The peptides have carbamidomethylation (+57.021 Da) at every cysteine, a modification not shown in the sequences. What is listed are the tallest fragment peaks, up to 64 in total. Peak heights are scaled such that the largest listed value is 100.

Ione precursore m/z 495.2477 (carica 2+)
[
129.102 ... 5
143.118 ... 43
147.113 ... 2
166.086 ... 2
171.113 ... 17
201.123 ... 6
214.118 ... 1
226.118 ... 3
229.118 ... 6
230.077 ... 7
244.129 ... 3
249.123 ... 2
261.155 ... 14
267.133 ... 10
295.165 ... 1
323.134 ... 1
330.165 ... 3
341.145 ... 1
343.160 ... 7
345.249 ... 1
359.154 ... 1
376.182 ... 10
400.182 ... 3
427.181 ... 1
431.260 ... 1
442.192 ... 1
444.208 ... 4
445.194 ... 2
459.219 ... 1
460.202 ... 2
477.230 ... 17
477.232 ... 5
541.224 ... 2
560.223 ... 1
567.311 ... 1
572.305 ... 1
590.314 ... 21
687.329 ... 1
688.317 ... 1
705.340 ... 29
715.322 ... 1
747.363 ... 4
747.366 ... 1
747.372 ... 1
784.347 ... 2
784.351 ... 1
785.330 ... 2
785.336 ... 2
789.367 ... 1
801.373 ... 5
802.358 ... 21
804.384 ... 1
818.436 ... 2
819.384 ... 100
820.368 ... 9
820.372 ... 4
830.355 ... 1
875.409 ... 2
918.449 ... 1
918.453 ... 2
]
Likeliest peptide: AVNDLTDNK, confident, 99%
Mods: none
Elemental formula: C40H68N12O17
Monoisotopic mass: 988.4825 Da
Error: -1.7 ppm
Matched intensity: 83%
Backbone bonds with an ion: 8 of 8
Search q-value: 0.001
Neutral mass: 988.481 Da
Interpreted peaks: 129.102 y1-H2O | 143.118 a2 | 147.113 y1 | 171.113 b2 | 201.123 int. DL-CO | 214.118 int. VN | 229.118 int. DL | 230.077 int. ND | 244.129 y2-NH3 | 261.155 y2 | 330.165 int. DLT | 343.160 int. NDL | 359.154 y3-NH3 | 376.182 y3 | 400.182 b4 | 444.208 int. NDLT | 445.194 int. DLTD | 459.219 y4-H2O | 460.202 y4-NH3 | 477.230 y4 | 572.305 y5-H2O | 590.314 y5 | 687.329 y6-H2O | 688.317 y6-NH3 | 705.340 y6 | 801.373 y7-H2O | 802.358 y7-NH3 | 819.384 y7 | 918.453 y8

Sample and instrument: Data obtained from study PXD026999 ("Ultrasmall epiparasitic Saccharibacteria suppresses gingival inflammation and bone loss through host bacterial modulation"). The sample derives from Schaalia odontolytica. Recorded for this sample: material: cell wall; medium: brain heart infusion (BHI) broth; time: 24 h growth; extract: mutanolysin-released cell wall proteins. Proteins were subjected to digestion with trypsin. The data come from Orbitrap Fusion.